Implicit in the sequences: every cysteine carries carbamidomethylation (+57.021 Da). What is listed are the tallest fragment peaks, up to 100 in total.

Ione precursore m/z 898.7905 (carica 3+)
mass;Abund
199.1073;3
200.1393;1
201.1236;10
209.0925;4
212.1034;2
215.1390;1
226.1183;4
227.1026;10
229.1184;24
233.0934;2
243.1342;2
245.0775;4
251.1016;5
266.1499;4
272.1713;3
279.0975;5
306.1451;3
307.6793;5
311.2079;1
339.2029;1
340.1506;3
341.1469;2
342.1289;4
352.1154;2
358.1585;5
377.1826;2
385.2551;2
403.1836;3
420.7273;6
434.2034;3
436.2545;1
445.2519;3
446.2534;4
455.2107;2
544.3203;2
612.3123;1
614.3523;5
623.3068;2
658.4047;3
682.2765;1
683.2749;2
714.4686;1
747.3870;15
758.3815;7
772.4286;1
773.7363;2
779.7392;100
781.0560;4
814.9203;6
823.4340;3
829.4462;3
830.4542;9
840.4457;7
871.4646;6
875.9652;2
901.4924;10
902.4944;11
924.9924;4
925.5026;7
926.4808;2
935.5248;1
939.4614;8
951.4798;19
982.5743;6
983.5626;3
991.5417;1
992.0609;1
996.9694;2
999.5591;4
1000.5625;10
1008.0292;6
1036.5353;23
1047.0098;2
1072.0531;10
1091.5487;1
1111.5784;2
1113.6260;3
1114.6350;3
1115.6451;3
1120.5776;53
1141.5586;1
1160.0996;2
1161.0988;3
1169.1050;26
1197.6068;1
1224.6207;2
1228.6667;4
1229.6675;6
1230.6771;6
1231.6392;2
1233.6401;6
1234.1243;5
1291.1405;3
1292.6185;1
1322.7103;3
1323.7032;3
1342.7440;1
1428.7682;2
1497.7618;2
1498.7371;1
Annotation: [(272.17, "y2"), (614.35, "y4"), (307.68, "y4^2"), (840.45, "y6"), (420.73, "y6^2"), (758.38, "y13^2"), (814.92, "y14^2"), (871.46, "y15^2"), (951.48, "y16^2"), (1008.03, "y17^2"), (1036.54, "y18^2"), (1072.05, "y19^2"), (1120.58, "y20^2"), (1169.11, "y21^2"), (779.74, "y21^3"), (1291.14, "y23^2"), (229.12, "b2"), (358.16, "b3"), (455.21, "b4"), (623.31, "b6"), (1498.74, "y13-17"), (1111.58, "y20-18^2"), (1160.10, "y21-18^2"), (1224.62, "y22-18^2"), (340.15, "b3-18"), (201.12, "a2"), (199.11, "EP-28 internal"), (209.09, "EP-18 internal"), (215.14, "TL internal"), (226.12, "PAG internal"), (227.10, "EP internal"), (245.08, "DE internal"), (266.15, "PPA internal"), (339.20, "PAGL internal"), (342.13, "DEP internal"), (436.25, "PPAGL internal")]
Hits:
* LDEPPAGLCILSGTLTSEPEWRPR	99%
PTMs: only the fixed ones
Precursor mass error: +0.5 ppm
Explained intensity: 63%
From protein: Phospholipase/carboxylesterase family protein (MXAN_1175, Q1DD38)
Species: Myxococcus xanthus
Neutral mass: 2693.350 Da
Residues whose order the peaks leave open: S12-E18, P19-E20, W21-R22, P23-R24
Looks chimeric with: WTQTPPSWSNWPNEPLIDQQLR (3+), giving y4 544.32, y6 772.43, y8 982.57, y11 1322.71

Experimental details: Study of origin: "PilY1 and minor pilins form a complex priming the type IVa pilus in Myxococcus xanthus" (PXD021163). Sample origin: Myxococcus xanthus DK 1622. Experimental condition: strain: DK1622 derivative. For digestion, trypsin was used. Mass spectrometer: Q Exactive.